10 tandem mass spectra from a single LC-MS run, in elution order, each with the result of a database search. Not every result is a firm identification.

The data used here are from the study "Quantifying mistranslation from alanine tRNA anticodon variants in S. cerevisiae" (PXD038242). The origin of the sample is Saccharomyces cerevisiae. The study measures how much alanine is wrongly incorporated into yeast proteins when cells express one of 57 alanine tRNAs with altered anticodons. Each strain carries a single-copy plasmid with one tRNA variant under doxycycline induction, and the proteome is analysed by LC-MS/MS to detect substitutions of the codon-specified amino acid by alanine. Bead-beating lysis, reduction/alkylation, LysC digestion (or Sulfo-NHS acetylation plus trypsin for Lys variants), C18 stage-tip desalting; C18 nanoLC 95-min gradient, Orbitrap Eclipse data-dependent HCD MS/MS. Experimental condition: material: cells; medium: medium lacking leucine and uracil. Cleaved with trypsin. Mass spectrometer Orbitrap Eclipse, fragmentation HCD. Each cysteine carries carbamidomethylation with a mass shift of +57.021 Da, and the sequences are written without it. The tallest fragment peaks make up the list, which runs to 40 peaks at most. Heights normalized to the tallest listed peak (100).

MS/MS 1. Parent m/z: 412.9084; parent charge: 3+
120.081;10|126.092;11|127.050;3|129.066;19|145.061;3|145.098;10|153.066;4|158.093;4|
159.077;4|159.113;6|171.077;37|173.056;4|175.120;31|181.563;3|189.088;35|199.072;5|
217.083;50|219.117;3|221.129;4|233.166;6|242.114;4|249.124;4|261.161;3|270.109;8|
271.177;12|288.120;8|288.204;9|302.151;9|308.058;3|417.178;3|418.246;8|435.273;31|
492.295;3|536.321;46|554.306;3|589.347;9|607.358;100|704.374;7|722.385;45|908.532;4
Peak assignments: [(126.092, "K(ac)-NH3 immonium"), (158.093, "y1-NH3"), (159.077, "b2"), (175.120, "y1"), (271.177, "y2-NH3"), (288.204, "y2"), (554.306, "y4"), (908.532, "y7")]
First choice: TGK[Acetyl]ALK[Acetyl]EHLR (tentative)
Precursor neutral mass: 1235.703 Da

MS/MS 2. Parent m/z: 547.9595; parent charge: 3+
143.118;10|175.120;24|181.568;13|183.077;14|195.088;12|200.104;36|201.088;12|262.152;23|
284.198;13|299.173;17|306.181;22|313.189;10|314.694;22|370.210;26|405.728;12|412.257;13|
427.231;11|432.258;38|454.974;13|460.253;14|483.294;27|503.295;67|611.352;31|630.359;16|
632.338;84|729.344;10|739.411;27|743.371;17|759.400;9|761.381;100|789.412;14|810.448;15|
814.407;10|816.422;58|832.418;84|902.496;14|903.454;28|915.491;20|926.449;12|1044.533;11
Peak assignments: [(143.118, "K(ac) immonium"), (175.120, "y1"), (183.077, "b2-NH3"), (200.104, "b2"), (201.088, "AE internal"), (262.152, "y2"), (284.198, "IK[Acetyl] internal"), (299.173, "K[Acetyl]Q internal"), (306.181, "b5 2+"), (313.189, "b3"), (370.210, "b6 2+"), (405.728, "b7 2+"), (412.257, "QIK[Acetyl] internal"), (427.231, "K[Acetyl]QQ internal"), (432.258, "y3"), (483.294, "b4"), (503.295, "y4"), (611.352, "b5"), (632.338, "y5"), (739.411, "b6"), (743.371, "y6-H2O"), (761.381, "y6"), (810.448, "b7"), (814.407, "y7-H2O"), (832.418, "y7"), (903.454, "y8")]
First choice: AQIK[Acetyl]QQAAEEAK[Acetyl]SR (fairly confident)
Molecular formula: C68H116N22O25
Theoretical neutral mass: 1640.8482 Da
Bond coverage: 12 of 13
Species: Saccharomyces cerevisiae
Precursor neutral mass: 1640.857 Da

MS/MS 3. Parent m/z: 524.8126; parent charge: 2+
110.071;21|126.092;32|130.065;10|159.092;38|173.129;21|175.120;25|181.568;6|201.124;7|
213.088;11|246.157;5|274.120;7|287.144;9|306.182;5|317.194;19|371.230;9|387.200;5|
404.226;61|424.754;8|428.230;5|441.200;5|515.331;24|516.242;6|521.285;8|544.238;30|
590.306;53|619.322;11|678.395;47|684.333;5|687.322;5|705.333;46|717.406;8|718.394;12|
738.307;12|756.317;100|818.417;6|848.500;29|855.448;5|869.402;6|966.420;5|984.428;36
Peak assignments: [(126.092, "K(ac)-NH3 immonium"), (173.129, "a2"), (175.120, "y1"), (201.124, "b2"), (371.230, "b3"), (424.754, "y6 2+"), (515.331, "y4"), (678.395, "y5"), (848.500, "y6")]
First choice: SLK[Acetyl]YGK[Acetyl]LR (fairly confident)
Molecular formula: C48H81N13O13
Theoretical neutral mass: 1047.6077 Da
Bond coverage: 4 of 7
Species: Saccharomyces cerevisiae
Precursor neutral mass: 1047.611 Da

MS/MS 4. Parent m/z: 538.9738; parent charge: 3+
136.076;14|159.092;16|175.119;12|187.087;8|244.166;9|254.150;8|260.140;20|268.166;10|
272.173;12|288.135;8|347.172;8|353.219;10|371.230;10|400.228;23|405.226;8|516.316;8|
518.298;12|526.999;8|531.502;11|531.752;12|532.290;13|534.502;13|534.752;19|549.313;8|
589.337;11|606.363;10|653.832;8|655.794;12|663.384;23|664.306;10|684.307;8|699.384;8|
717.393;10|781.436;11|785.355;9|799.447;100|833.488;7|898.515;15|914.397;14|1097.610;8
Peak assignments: [(244.166, "a2"), (254.150, "b2-H2O"), (268.166, "PK[Acetyl] internal"), (347.172, "FAQ internal"), (353.219, "b3-H2O"), (371.230, "b3"), (400.228, "y6 2+"), (405.226, "PK[Acetyl]H internal"), (518.298, "b4"), (532.290, "y4"), (549.313, "y9 2+"), (589.337, "b5"), (699.384, "b6-H2O"), (717.393, "b6"), (781.436, "y6-H2O"), (799.447, "y6"), (898.515, "y7"), (1097.610, "y9")]
First choice: K[Acetyl]TVFAQVPK[Acetyl]HTFK (leaning)
Precursor neutral mass: 1613.900 Da

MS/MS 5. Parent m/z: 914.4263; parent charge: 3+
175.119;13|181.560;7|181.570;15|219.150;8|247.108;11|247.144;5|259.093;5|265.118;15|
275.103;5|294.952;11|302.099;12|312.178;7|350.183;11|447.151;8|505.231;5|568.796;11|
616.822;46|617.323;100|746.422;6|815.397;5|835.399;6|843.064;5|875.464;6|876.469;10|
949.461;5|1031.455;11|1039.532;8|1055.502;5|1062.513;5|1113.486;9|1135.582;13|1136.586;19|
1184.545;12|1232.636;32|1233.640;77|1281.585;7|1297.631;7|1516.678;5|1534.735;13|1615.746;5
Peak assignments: [(175.119, "y1"), (350.183, "b3"), (835.399, "b7"), (1055.502, "y8"), (1113.486, "b9"), (1184.545, "y9"), (1281.585, "b11"), (1297.631, "y10")]
First choice: [Acetyl]-GLHLEDQYDPAYIEENHSNWLR (doubtful)
Precursor neutral mass: 2740.257 Da

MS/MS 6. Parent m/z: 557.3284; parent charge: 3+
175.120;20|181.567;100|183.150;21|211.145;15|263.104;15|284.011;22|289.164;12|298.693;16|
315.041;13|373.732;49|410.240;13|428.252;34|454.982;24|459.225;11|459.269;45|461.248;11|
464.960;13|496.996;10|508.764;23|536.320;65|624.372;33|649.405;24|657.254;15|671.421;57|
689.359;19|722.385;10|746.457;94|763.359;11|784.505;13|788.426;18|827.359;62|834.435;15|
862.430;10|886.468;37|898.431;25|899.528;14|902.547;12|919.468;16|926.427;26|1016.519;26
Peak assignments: [(175.120, "y1"), (289.164, "y2"), (410.240, "b3-H2O"), (428.252, "b3"), (459.225, "PVFD internal"), (459.269, "y3"), (624.372, "b5"), (671.421, "y5"), (784.505, "y6"), (886.468, "b7"), (899.528, "y7")]
First choice: K[Acetyl]SK[Acetyl]PVFDILVK[Acetyl]NR (fairly confident)
Molecular formula: C77H128N20O21
Theoretical neutral mass: 1668.9563 Da
Bond coverage: 8 of 12
Species: Saccharomyces cerevisiae
Precursor neutral mass: 1668.963 Da

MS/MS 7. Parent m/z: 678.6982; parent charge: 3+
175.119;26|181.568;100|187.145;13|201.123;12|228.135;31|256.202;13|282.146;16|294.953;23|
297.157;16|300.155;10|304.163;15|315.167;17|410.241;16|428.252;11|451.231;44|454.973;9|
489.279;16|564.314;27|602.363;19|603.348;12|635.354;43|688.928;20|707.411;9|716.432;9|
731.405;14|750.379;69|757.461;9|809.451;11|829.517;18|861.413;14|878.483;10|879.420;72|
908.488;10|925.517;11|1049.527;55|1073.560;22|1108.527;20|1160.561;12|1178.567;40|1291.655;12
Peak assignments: [(175.119, "y1"), (201.123, "SI internal"), (228.135, "b2"), (282.146, "EK[Acetyl]-H2O internal"), (297.157, "b3-H2O"), (300.155, "EK[Acetyl] internal"), (304.163, "y2"), (315.167, "b3"), (410.241, "b4-H2O"), (428.252, "b4"), (451.231, "y3"), (564.314, "y4"), (635.354, "y5"), (750.379, "y6"), (861.413, "y7-H2O"), (879.420, "y7"), (1049.527, "y8"), (1160.561, "y9-H2O"), (1178.567, "y9"), (1291.655, "y10")]
First choice: GK[Acetyl]SILTTLEK[Acetyl]EDALFER (fairly confident)
Molecular formula: C90H148N22O31
Theoretical neutral mass: 2033.0681 Da
Bond coverage: 13 of 16
Species: Saccharomyces cerevisiae
Precursor neutral mass: 2033.073 Da

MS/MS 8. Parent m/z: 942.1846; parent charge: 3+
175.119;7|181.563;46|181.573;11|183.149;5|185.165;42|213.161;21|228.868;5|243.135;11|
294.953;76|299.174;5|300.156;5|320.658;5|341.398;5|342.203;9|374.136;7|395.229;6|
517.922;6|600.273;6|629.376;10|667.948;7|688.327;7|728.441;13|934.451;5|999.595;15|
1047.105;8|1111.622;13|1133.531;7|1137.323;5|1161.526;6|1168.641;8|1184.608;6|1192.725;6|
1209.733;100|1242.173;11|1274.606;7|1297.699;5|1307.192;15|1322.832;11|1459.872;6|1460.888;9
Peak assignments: [(175.119, "y1"), (185.165, "a2"), (213.161, "b2"), (243.135, "LE internal"), (300.156, "EK[Acetyl] internal"), (342.203, "b3"), (629.376, "y5"), (728.441, "y6"), (999.595, "y9"), (1168.641, "y19 2+"), (1209.733, "y11"), (1242.173, "y20 2+"), (1297.699, "y21-H2O 2+"), (1322.832, "y12"), (1459.872, "y13"), (1460.888, "y13 13C")]
First choice: VLEFDEK[Acetyl]YK[Acetyl]EHIPLGTLVNLVQR (doubtful)
Precursor neutral mass: 2823.532 Da

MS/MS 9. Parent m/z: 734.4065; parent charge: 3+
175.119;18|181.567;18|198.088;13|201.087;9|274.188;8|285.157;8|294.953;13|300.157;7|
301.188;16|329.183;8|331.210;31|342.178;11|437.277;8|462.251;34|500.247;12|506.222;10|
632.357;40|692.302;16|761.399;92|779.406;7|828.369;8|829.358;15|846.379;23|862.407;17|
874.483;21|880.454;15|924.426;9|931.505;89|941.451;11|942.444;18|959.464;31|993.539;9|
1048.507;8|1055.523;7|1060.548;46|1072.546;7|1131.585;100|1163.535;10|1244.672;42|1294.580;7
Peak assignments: [(175.119, "y1"), (342.178, "b3"), (761.399, "y6-H2O"), (779.406, "y6"), (880.454, "y7"), (993.539, "y8")]
First choice: GNK[Acetyl]VNK[Acetyl]QIEILTDLVNYR (tentative)
Precursor neutral mass: 2200.198 Da

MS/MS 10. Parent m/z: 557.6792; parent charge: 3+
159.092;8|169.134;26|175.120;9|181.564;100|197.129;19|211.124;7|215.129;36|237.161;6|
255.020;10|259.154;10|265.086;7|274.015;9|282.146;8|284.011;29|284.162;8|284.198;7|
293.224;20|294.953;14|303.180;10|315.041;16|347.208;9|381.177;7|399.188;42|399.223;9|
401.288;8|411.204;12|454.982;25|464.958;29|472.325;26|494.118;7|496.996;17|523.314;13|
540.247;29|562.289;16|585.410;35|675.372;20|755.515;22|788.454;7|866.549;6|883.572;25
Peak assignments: [(175.120, "y1"), (284.198, "b2"), (399.223, "b3"), (401.288, "y3"), (472.325, "y4"), (562.289, "b4"), (585.410, "y5"), (675.372, "b5"), (755.515, "y6"), (788.454, "b6"), (866.549, "y7-NH3"), (883.572, "y7")]
First choice: LK[Acetyl]DYLIQK[Acetyl]LALLR (fairly confident)
Molecular formula: C79H135N19O20
Theoretical neutral mass: 1670.0131 Da
Bond coverage: 10 of 12
Species: Saccharomyces cerevisiae
Precursor neutral mass: 1670.016 Da